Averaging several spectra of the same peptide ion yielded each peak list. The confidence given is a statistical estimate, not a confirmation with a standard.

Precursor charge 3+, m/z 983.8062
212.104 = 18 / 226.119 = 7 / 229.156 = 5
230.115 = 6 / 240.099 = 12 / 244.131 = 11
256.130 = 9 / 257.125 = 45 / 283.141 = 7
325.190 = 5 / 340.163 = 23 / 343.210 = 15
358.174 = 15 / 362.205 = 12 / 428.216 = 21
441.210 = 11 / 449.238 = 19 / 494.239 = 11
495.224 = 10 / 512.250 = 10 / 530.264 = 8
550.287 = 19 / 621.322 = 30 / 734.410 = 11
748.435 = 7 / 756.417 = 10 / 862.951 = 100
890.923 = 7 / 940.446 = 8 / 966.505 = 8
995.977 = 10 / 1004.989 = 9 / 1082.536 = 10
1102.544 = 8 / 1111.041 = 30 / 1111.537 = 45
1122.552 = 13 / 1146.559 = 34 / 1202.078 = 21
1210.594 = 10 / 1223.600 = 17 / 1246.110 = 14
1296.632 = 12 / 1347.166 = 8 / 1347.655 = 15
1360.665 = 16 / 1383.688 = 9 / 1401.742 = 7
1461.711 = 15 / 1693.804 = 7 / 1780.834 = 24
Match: NAATTAQAGGVQVSTMTHTMQEIATSSQK (99%)
Modifications: none | Calculated mass: 2948.3968 Da | Explained intensity: 68% | Bond coverage: 19 of 28 | Source protein: Methyl-accepting chemotaxis protein IV (tap, P07018) | Taxon: Escherichia coli | Order not shown by the fragments: N1-A3, G10-Q12, T15-M16, M20-E22, S27-K29
Peak assignments: 226.119 [internal-AAT-H2O] | 240.099 [b3-NH3] | 244.131 [internal-AAT] | 257.125 [b3] | 340.163 [b4-H2O] | 358.174 [b4] | 362.205 [y3] | 441.210 [b5-H2O] | 449.238 [y4] | 512.250 [b6-H2O] | 530.264 [b6] | 550.287 [y5] | 621.322 [y6] | 734.410 [y7] | 890.923 [y16²⁺] | 940.446 [y17²⁺] | 995.977 [y18-NH3²⁺] | 1082.536 [y20²⁺] | 1102.544 [y21-NH3²⁺] | 1111.041 [y21²⁺] | 1111.537 [y21²⁺ 13C] | 1122.552 [y10] | 1146.559 [y22²⁺] | 1202.078 [y23-NH3²⁺] | 1210.594 [y23²⁺] | 1223.600 [y11] | 1246.110 [y24²⁺] | 1296.632 [y25²⁺] | 1347.166 [y26²⁺] | 1347.655 [y26²⁺ 13C] | 1360.665 [y12] | 1461.711 [y13] | 1693.804 [y15] | 1780.834 [y16]

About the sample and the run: Origin (species): Escherichia coli. Fragmentation type: HCD.